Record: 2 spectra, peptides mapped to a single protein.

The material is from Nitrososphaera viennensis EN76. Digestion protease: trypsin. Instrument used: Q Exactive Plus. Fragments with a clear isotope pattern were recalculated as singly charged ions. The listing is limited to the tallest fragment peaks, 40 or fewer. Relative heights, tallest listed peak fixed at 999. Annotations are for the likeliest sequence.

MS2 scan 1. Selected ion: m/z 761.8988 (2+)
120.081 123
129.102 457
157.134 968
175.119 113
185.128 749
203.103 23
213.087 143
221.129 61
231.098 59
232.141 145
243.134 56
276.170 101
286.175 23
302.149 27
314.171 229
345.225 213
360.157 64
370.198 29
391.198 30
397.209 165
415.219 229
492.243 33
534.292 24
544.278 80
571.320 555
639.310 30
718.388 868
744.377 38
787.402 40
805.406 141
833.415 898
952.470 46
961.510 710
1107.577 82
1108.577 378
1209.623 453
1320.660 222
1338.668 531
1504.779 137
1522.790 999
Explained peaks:
175.119	y1 +R
232.141	y2 +G
345.225	y3 +I
571.320	y5 +PE
718.388	y6 +F
833.415	y7 +D
961.510	y8 +K
1108.577	y9 +F
1209.623	y10 +T
1338.668	y11 +E
185.128	b2 +AI
314.171	b3 +E
415.219	b4 +T
805.406	b7 +FKD
952.470	b8 +F
1320.660	y11-H2O
397.209	b4-H2O
544.278	b5-H2O
787.402	b7-H2O
157.134	a2
286.175	a3
1522.790	parent
203.103	internal-ET-CO
213.087	internal-ET-H2O
231.098	internal-ET
243.134	internal-IE
276.170	internal-FK
360.157	internal-DFP
391.198	internal-FKD
492.243	internal-TFKD
120.081	F immonium
Assignment: AIETFKDFPEIGR
Confidence in the match: 99%

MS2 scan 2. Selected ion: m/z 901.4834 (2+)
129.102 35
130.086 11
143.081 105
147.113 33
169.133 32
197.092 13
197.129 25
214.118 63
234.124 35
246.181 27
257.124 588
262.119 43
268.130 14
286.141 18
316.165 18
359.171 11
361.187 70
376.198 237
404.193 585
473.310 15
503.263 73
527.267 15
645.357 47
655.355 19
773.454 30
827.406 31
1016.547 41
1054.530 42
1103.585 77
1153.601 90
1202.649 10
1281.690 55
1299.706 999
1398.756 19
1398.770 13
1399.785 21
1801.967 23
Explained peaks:
147.113	y1 +K
246.181	y2 +V
473.310	y4 +NL
645.357	y6 +GD
773.454	y7 +K
1016.547	y9 +GW
1103.585	y10 +S
1202.649	y11 +V
1299.706	y12 +P
1398.770	y13 +V
143.081	b1 +[Carbamyl]-V
257.124	b2 +N
404.193	b3 +F
503.263	b4 +V
129.102	y1-H2O
130.086	y1-NH3
1281.690	y12-H2O
376.198	a3
1801.967	parent
169.133	internal-VP-CO
197.129	internal-VP
234.124	internal-NF-CO
262.119	internal-NF
361.187	internal-NFV
655.355	internal-PVSGWK
1399.785	y13 13C
Assignment: [Carbamyl]-VNFVPVSGWKGDNLVK
Confidence in the match: 85%

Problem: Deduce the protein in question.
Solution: Elongation factor 1-alpha (ef1a, A0A060HQ54).

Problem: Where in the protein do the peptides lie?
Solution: VNFVPVSGWKGDNLVK (188-203), AIETFKDFPEIGR (398-410).

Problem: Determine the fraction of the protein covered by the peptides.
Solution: The peptides cover 29 of the 437 residues, i.e. 7%.